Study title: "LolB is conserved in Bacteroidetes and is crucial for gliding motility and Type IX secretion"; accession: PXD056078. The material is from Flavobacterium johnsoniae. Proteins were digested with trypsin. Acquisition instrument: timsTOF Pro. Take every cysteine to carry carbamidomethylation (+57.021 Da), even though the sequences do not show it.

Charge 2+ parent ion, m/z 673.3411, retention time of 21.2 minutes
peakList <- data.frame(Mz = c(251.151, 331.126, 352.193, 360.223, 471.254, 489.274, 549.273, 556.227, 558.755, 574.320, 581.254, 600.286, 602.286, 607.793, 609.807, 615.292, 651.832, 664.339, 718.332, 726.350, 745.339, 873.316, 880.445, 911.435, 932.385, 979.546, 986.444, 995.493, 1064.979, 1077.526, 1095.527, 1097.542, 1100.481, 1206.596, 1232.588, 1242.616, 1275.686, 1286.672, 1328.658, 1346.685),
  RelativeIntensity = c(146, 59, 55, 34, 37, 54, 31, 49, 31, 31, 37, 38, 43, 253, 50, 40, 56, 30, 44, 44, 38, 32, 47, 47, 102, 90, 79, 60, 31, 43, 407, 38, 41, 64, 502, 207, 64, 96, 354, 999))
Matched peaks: y(3) (360.223) | y(4) (489.274) | y(7) (880.445) | y(9) (1095.527) | y(10) (1232.588) | b(2) (251.151) | b(3) (352.193) | b(8) (986.444) | b(9) (1100.481) | b(10)(2+) (600.286) | y(4)-H2O (471.254) | y(9)-H2O (1077.526) | y(10)-H2O(2+) (607.793) | precursor-H2O(2+) (664.339) | int TND (331.126)
First choice: IHTNDYIENVK
P(correct): 0.99
Precursor mass error: +0.2 ppm
Bonds covered: 8 of 10
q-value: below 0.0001
Source protein: Peptidoglycan/xylan/chitin deacetylase, PgdA/CDA1 family (SAMN05444388_101303, A0A1M6RAQ1)
Residues: 96-106
Organism: Flavobacterium johnsoniae